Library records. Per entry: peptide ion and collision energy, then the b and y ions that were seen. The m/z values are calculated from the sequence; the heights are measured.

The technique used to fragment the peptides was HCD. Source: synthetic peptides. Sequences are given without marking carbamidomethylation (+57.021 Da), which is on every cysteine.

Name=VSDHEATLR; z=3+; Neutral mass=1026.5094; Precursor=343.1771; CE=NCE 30
363.698:100 y6 2+,589.330:90 y5,460.288:71 y4,464.728:41 y8 2+,175.119:31 y1,726.389:16 y6,389.251:15 y3,421.212:15 y7 2+,288.203:9 y2,302.135:3 b3,
320.140:3 b6 2+

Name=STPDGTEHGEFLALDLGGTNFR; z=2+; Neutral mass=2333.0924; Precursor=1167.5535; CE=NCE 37
764.405:100 y7,1063.553:47 y10,1509.770:46 y14,1176.637:31 y11,1323.706:31 y12,879.432:30 y8,992.516:30 y9,651.321:27 y6,175.119:17 y1,1073.514:12 y20 2+,
1452.748:11 y13,823.918:10 y15 2+,594.299:8 y5,967.474:8 y18 2+,1646.828:8 y15,825.337:7 b8,882.359:7 b9,1011.401:7 b10,322.187:4 y2,1158.470:4 b11,
537.278:3 y4,870.907:3 b17 2+

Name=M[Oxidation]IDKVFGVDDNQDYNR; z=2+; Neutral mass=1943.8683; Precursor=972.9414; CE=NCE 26
1342.566:100 y11,603.317:71 b5,1039.408:71 y8,1195.497:71 y10,452.225:43 y3,750.385:43 b6,785.368:43 y13 2+,809.354:43 y6,924.381:43 y7,261.127:29 b2,
376.154:29 b3,504.249:29 b4,842.882:29 y14 2+,1441.634:29 y12

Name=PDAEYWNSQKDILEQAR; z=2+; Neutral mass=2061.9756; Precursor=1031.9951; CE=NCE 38
729.425:100 y6,413.167:98 b4,1187.638:97 y10,284.124:93 b3,213.087:89 b2,1301.681:77 y11,844.452:67 y7,972.547:56 y8,175.119:52 y1,1487.760:51 y12,
616.341:49 y5,576.230:46 b5,374.215:43 y3,503.257:40 y4,1100.606:27 y9,825.915:13 y13 2+,246.156:11 y2,762.309:11 b6

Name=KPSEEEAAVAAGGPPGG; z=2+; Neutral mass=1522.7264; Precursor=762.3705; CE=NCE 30
327.166:100 y4,1197.575:30 b13,230.114:18 y3,941.457:14 b9,384.188:11 y5,842.389:9 b8,1012.495:9 b10,583.283:8 y8,1083.532:8 b11,441.209:7 y6,
512.246:6 y7,1140.553:5 b12,506.751:4 b10 2+,471.232:3 b9 2+,571.272:3 b5,771.352:3 b7,226.155:2 b2,542.269:2 b11 2+,700.315:2 b6,570.780:1 b12 2+,
682.352:1 y9

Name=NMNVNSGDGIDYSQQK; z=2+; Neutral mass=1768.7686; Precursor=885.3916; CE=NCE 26
1311.581:100 y12,246.091:84 b2,360.134:62 b3,1197.538:57 y11,1110.506:55 y10,459.202:53 b4,768.352:46 y6,938.458:41 y8,490.262:40 y4,653.325:29 y5,
1410.650:23 y13,1524.693:17 y14,660.277:16 b6,762.850:15 y14 2+,1053.485:14 y9,275.171:10 y2,1002.431:10 b10,147.113:9 y1,573.245:8 b5,881.436:6 y7,
403.230:4 y3,1117.458:4 b11,656.294:3 y12 2+